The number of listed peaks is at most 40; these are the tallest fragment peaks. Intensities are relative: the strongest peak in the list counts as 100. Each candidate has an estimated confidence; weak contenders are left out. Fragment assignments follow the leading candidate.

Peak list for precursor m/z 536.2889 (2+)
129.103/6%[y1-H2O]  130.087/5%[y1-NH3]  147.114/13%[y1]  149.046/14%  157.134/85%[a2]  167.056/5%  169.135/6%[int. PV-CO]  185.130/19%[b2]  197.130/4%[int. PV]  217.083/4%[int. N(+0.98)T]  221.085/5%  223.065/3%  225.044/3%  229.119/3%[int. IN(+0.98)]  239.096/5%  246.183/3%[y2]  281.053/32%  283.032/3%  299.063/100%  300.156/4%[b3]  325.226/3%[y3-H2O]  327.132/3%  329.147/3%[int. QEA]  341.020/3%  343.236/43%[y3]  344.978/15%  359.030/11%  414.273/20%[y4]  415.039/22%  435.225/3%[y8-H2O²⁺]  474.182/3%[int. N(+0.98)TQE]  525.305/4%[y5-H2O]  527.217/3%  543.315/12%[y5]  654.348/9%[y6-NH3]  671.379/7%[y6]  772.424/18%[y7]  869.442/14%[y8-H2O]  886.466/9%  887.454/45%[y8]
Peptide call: AIN(+0.98)TQEAPVK (confidence 99%)
PTMs: deamidation on N3
Elemental formula: C46H78N12O17
Monoisotopic mass: 1070.5608 Da
Bonds covered: 8 of 9
Protein match: Huntingtin-interacting protein 1-related protein (HIP1R, O75146)
Position in protein: 38-47
Taxon: Homo sapiens

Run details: Species of origin: Homo sapiens. Protease: trypsin. Fragmentation | HCD.